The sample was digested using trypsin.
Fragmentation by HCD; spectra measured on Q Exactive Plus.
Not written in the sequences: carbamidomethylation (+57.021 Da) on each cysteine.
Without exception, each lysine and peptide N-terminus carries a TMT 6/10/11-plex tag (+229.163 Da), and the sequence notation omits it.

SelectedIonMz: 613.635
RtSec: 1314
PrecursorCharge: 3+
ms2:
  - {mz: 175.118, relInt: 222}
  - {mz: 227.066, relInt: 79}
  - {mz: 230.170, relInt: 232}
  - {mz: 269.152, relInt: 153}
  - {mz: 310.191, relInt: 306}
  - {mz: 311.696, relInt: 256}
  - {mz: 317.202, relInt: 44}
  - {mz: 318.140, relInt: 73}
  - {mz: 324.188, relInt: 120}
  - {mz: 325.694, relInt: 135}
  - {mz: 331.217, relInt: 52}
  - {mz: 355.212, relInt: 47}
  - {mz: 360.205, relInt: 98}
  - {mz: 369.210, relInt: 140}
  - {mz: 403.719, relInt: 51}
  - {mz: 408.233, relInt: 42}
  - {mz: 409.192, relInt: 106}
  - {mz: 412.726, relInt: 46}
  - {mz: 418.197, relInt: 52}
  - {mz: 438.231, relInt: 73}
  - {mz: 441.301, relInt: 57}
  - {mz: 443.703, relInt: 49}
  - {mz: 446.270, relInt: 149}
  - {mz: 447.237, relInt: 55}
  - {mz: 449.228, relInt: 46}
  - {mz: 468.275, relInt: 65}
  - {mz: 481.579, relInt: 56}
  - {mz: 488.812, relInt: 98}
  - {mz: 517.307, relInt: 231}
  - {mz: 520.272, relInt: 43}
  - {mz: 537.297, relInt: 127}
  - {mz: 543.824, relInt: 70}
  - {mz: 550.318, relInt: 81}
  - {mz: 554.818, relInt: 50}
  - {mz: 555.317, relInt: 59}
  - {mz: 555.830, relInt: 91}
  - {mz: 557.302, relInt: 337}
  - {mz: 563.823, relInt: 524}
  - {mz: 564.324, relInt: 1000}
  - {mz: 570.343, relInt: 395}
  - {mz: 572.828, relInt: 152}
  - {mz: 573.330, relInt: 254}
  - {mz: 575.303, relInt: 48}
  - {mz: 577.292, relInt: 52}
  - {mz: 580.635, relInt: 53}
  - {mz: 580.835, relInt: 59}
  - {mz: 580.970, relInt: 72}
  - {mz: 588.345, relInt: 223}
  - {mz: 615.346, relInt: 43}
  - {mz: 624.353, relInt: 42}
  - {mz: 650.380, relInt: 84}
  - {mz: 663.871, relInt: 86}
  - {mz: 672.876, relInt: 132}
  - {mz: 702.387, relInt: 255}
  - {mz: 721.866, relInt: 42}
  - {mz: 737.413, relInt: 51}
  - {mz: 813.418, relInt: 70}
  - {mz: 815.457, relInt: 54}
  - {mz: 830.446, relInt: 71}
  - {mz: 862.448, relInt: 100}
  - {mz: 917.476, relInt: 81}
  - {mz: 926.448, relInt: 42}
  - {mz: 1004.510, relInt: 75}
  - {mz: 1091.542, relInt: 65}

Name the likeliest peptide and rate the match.
THS(+79.97)LSSSQNAASALR, probability 0.98

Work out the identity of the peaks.
175.118 y1, 446.270 y4, 517.307 y5, 588.345 y6, 702.387 y7, 830.446 y8, 917.476 y9, 1004.510 y10, 1091.542 y11, 331.217 b1, 468.275 b2, 318.140 b3^2, 418.197 b5^2, 813.418 y8-NH3, 537.297 b3-H3PO4, 269.152 b3-H3PO4^2, 650.380 b4-H3PO4, 325.694 b4-H3PO4^2, 737.413 b5-H3PO4, 369.210 b5-H3PO4^2, 409.192 b5-H2O^2, 412.726 b6-H3PO4^2, 520.272 b8-H3PO4^2, 577.292 b9-H3PO4^2, 580.970 parent-H3PO4^3, 230.170 tag ion

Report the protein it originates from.
Rab-3A-interacting protein isoform X1 (rab3ip, A0AC58J6L5), residues 49 to 63.

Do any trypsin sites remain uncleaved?
None.

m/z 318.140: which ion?
The peak at m/z 318.140 belongs to b3^2, i.e. the first 3 residues (THS), charge 2+.

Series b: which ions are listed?
b1, b2, b3 and b5.